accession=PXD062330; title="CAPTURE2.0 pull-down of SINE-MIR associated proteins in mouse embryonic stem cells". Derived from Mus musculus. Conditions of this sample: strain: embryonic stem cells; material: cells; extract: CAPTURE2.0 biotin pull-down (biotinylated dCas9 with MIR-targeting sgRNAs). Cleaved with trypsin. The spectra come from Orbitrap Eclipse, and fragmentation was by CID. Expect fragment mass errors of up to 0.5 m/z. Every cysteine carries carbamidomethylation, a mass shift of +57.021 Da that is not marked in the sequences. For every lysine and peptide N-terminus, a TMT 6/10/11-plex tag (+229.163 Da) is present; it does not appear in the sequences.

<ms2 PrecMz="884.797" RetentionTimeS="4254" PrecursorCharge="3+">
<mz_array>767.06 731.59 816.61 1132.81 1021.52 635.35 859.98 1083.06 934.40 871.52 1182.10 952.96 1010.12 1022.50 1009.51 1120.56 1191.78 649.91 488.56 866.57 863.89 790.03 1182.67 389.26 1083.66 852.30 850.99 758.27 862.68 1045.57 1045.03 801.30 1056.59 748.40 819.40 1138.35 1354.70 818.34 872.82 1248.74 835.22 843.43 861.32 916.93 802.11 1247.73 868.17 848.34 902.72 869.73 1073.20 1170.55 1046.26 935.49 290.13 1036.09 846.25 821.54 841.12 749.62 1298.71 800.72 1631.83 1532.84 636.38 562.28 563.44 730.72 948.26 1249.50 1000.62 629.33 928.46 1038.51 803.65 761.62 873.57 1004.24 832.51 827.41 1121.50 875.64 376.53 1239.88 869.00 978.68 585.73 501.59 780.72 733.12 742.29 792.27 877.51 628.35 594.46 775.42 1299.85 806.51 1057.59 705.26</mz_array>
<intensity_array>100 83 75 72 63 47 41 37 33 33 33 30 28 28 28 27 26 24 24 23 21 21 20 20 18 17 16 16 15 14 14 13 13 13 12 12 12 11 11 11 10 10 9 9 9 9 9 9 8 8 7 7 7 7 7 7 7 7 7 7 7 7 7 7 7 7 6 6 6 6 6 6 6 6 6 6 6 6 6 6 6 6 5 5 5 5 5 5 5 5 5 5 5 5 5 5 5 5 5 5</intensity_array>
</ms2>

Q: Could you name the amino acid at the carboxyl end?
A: Arginine, i.e. R.

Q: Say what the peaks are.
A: 290.13 -> y2, 389.26 -> y3, 629.33 -> b4, 635.35 -> y5, 636.38 -> y5 isotope, 649.91 -> b10++, 731.59 -> b11++, 748.40 -> y6, 767.06 -> b12++, 790.03 -> y14-H2O++, 816.61 -> b13++, 850.99 -> b14-H2O++, 859.98 -> b14++, 871.52 -> b6, 877.51 -> y7, 928.46 -> b7, 934.40 -> y8, 935.49 -> y8 isotope, 952.96 -> b16++, 1000.62 -> b17-H2O++, 1009.51 -> b17++, 1021.52 -> y9, 1022.50 -> y9 isotope, 1038.51 -> b8-H2O, 1056.59 -> b8, 1057.59 -> b8 isotope, 1083.06 -> b18++, 1120.56 -> y10, 1121.50 -> y10 isotope, 1132.81 -> b19++, 1170.55 -> b9, 1182.10 -> b20++, 1191.78 -> y11, 1239.88 -> b21++, 1298.71 -> b10, 1299.85 -> b10 isotope, 1354.70 -> y12, 1532.84 -> b12, 1631.83 -> b13

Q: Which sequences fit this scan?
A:
1. GTIQELGQNQYAVSGEIFVVDR (99%)

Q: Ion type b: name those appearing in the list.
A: b4, b6, b7, b8, b9, b10, b11, b12, b13, b14, b16, b17, b18, b19, b20 and b21.

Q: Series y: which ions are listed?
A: y2, y3, y5, y6, y7, y8, y9, y10, y11 and y12.

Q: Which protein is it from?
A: DNA topoisomerase 2-beta (Top2b, Q64511), residues 906 to 927.

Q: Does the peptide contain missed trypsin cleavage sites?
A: No missed cleavages.